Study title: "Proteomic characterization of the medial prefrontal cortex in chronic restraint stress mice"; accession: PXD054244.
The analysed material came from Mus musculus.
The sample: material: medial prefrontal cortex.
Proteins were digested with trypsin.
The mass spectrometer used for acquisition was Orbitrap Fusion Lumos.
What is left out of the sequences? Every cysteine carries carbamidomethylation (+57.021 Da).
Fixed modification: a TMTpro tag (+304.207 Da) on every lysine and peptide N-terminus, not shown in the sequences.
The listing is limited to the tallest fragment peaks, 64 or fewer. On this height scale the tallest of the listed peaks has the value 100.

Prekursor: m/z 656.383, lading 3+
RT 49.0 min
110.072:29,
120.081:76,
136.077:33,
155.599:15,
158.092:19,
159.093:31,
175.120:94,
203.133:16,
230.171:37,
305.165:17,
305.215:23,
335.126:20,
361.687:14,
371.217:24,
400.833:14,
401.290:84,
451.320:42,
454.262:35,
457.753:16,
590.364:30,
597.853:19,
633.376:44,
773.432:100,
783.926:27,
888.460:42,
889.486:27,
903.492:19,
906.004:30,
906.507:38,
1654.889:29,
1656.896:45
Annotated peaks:
y1+ 175.120
y3+ 401.290
y6+ 773.432
y7+ 888.460
b5++ 597.853
b6++ 633.376
b8++ 783.926
y1-NH3+ 158.092
imm W 159.093
intact tag 305.215
Suggested sequence: NKLDDAWDLLR (0.99)
Share of listed intensity explained: 44%
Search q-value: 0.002
From protein: Laminin subunit alpha-2 (Lama2, Q60675)
Measured neutral mass: 1966.127 Da
Stretches of unproven order: N1-D4, W7-D8